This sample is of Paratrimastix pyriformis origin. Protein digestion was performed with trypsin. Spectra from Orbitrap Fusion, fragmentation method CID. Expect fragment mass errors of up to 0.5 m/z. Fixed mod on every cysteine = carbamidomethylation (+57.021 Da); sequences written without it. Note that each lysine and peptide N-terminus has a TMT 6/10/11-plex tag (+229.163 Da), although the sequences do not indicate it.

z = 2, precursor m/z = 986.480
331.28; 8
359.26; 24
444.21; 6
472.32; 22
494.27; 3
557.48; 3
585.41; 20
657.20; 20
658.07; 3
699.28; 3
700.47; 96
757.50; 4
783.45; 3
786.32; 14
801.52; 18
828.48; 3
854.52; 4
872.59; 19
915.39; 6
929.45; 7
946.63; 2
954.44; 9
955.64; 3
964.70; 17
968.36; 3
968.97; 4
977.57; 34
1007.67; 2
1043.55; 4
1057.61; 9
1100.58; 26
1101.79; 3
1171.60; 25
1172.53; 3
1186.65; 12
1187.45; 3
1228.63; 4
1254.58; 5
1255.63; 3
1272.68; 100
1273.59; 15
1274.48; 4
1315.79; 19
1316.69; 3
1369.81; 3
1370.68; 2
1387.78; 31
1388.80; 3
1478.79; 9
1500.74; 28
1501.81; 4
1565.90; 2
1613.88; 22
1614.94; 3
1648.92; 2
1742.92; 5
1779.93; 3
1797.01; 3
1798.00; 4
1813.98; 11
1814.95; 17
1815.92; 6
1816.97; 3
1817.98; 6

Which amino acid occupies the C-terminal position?
The residue is arginine (R).

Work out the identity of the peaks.
y4 494.27
y5 +Y 657.20
y6 +E 786.32
y7 +E 915.39
y8 +Q 1043.55
y9 +G 1100.58
y10 +A 1171.60
y11 +T 1272.68
y12 +D 1387.78
y13 +L 1500.74
y14 +I 1613.88
b1 +E 359.26
b2 +I 472.32
b3 +L 585.41
b4 +D 700.47
b5 +T 801.52
b6 +A 872.59
b7 +G 929.45
b8 +Q 1057.61
b9 +E 1186.65
b10 +E 1315.79
b11 +Y 1478.79
b12 +S 1565.90
b14 +TM 1798.00
y11-H2O 1254.58
b5-H2O 783.45
b6-H2O 854.52
b13-H2O 1648.92
b14-H2O 1779.93
a1 331.28
a3 557.48
precursor-H2O²⁺ 977.57
y5 isotope 658.07
y10 isotope 1172.53
y11 isotope 1273.59
b10 isotope 1316.69
y12 isotope 1388.80
y13 isotope 1501.81
y14 isotope 1614.94

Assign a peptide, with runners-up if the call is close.
  EILDTAGQEEYSTMR	0.99

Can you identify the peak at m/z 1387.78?
The ion observed at m/z 1387.78 is y12. It represents the last 12 residues (DTAGQEEYSTMR), charge 1+.